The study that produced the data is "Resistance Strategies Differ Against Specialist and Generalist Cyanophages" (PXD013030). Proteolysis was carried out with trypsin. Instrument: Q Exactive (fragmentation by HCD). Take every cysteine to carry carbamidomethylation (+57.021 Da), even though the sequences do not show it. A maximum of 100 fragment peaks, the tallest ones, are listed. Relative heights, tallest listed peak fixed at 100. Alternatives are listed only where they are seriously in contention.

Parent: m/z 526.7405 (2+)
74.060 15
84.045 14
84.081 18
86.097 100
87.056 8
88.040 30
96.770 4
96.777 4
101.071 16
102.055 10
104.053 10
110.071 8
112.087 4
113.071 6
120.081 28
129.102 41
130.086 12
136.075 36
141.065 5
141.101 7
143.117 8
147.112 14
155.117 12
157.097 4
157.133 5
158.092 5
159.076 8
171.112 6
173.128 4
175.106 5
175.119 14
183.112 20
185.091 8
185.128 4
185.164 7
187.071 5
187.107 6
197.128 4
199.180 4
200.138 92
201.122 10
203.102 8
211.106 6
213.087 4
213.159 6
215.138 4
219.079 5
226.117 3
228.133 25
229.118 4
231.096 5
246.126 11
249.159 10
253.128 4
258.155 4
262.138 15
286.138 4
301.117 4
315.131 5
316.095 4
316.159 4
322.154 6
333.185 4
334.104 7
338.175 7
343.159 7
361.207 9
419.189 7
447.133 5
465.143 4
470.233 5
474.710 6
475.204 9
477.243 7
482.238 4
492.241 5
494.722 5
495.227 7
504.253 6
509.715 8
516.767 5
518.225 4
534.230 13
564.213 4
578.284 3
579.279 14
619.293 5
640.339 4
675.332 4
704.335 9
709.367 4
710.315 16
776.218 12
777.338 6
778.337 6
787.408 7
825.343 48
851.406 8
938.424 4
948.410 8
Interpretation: NLDMSMVDK
Chance of being right: 99%
Close rivals: none
Modifications: none
Share of listed intensity explained: 46%
Cleavages seen: 8 of 8
Fragment assignments: [(84.081, "imm K-NH3"), (86.097, "imm L/I"), (87.056, "a1+"), (88.040, "imm D"), (104.053, "imm M"), (129.102, "y1-H2O+"), (130.086, "y1-NH3+"), (147.112, "y1+"), (200.138, "a2+"), (211.106, "b2-NH3+"), (228.133, "b2+"), (262.138, "y2+"), (316.095, "int. DMS-H2O"), (334.104, "int. DMS"), (343.159, "b3+"), (361.207, "y3+"), (465.143, "int. DMSM"), (492.241, "y4+"), (518.225, "parent-NH3++"), (579.279, "y5+"), (710.315, "y6+"), (825.343, "y7+"), (938.424, "y8+")]